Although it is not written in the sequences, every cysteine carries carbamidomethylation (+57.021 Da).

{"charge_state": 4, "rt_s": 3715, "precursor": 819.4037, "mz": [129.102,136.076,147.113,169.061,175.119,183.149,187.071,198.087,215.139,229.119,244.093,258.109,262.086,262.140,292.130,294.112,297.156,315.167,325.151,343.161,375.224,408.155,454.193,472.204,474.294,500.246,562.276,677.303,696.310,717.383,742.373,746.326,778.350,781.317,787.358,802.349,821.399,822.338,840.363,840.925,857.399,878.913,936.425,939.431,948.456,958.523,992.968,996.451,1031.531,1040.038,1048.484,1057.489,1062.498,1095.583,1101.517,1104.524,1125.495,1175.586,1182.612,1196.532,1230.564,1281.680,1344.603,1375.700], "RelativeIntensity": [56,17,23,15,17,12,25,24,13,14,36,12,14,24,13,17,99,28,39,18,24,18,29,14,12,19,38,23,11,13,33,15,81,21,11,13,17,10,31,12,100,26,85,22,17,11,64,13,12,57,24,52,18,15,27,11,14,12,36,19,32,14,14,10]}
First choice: EHGPFGASGVGEAPLTSPHASIINGITDACGVR
Reliability: 0.90
Close rivals: none close
Modified residues: only the fixed ones | Chemical formula: C140H220N42O47S | Calculated mass: 3273.5837 Da
Identified fragments: y_1 (175.119), int GEA (258.109), int ASGV (315.167), y_5 (562.276), y_6 (677.303), b_7 (696.310), y_7 (778.350), b_9 (840.363), y_16 2+ (840.925), b_10 (939.431), y_9 (948.456), b_11 (996.451), y_20-NH3 2+ (1031.531), y_20 2+ (1040.038), y_10 (1062.498), b_12 (1125.495), y_11 (1175.586), b_13 (1196.532), y_13 (1375.700)
Probable co-eluting peptide: EGGVEIDDCAEVSHQINEVLDK [z=3] - y_1 (147.113), b_2 (187.071), b_3 (244.093), y_2 (262.140), b_4 (343.161), y_3 (375.224), b_5 (472.204), y_4 (474.294), y_8 (958.523), y_9 (1095.583), y_10 (1182.612), y_11 (1281.680)

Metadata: Protease used: trypsin. Recorded with HCD fragmentation (instrument: Orbitrap Exploris 480).